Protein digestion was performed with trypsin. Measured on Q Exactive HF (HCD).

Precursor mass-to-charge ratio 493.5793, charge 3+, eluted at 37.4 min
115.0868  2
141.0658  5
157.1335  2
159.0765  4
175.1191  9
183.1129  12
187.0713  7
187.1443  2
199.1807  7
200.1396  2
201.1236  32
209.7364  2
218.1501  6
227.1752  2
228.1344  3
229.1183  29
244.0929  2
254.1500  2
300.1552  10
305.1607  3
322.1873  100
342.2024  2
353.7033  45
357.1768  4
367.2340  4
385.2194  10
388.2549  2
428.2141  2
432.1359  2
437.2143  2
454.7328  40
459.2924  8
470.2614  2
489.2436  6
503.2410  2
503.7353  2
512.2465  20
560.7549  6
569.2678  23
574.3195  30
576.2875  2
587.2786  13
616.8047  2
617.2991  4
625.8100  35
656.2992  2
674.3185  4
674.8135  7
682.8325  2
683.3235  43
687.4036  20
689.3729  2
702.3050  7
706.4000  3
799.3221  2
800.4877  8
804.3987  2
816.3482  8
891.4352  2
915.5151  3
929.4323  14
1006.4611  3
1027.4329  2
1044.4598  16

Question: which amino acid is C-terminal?
Arginine, R.

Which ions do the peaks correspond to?
m/z 175.1191: y1 +R
m/z 322.1873: y2 +F
m/z 437.2143: y3 +D
m/z 706.4000: y5 +IR
m/z 353.7033: y5 2+
m/z 454.7328: y7 2+ +SD
m/z 512.2465: y8 2+ +N[Deamidated]
m/z 569.2678: y9 2+ +N
m/z 625.8100: y10 2+ +L
m/z 683.3235: y11 2+ +D
m/z 229.1183: b2 +ID
m/z 342.2024: b3 +L
m/z 305.1607: y2-NH3
m/z 576.2875: y4-NH3
m/z 689.3729: y5-NH3
m/z 804.3987: y6-NH3
m/z 891.4352: y7-NH3
m/z 1006.4611: y8-NH3
m/z 503.2410: y8-H2O 2+
m/z 503.7353: y8-NH3 2+
m/z 560.7549: y9-NH3 2+
m/z 616.8047: y10-H2O 2+
m/z 617.2991: y10-NH3 2+
m/z 674.3185: y11-H2O 2+
m/z 674.8135: y11-NH3 2+
m/z 201.1236: a2
m/z 200.1396: int. LN-CO
m/z 228.1344: int. LN
m/z 385.2194: int. DIR
m/z 432.1359: int. NN[Deamidated]SD

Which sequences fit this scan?
  IDLNN[Deamidated]SDIRDFR, 99%

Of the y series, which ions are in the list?
y1, y2, y3, y5, y7, y8, y9, y10 and y11.

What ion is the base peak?
The peak at m/z 322.1873 belongs to y2, i.e. the last 2 residues (FR), charge 1+.